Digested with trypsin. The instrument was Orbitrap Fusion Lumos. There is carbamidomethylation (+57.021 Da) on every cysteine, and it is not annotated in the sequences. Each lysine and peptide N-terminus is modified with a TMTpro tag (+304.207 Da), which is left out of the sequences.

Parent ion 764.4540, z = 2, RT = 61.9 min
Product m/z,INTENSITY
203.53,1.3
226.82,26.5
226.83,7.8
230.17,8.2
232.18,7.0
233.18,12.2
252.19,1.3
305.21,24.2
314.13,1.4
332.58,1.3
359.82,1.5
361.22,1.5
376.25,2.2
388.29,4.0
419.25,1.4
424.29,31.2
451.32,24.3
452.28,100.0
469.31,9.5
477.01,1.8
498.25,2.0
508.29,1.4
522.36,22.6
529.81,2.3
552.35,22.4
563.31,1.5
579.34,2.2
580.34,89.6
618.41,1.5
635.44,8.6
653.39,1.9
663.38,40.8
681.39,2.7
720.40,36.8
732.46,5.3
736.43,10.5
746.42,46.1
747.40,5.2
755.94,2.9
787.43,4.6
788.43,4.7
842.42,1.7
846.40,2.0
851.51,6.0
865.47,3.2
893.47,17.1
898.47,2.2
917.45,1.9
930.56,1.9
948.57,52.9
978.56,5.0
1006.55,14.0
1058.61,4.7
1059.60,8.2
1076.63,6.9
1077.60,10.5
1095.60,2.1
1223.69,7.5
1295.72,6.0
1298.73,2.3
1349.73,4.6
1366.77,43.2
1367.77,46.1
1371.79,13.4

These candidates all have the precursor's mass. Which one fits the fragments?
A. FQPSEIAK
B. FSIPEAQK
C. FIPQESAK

Selected: A, FQPSEIAK. Matched b and y ions by option: 11 for A, 4 for B and 6 for C.

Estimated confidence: 0.99
Annotated peaks: 451.32 y1; 522.36 y2; 635.44 y3; 851.51 y5; 948.57 y6; 1076.63 y7; 452.28 b1; 580.34 b2; 893.47 b5; 1006.55 b6; 1077.60 b7; 618.41 y3-NH3; 930.56 y6-H2O; 1058.61 y7-H2O; 529.81 y7-H2O(2+); 563.31 b2-NH3; 746.42 b4-H2O; 747.40 b4-NH3; 424.29 a1; 552.35 a2; 978.56 a6; 755.94 precursor-NH3(2+); 314.13 internal PSE; 498.25 internal PSEIA; 305.21 whole tag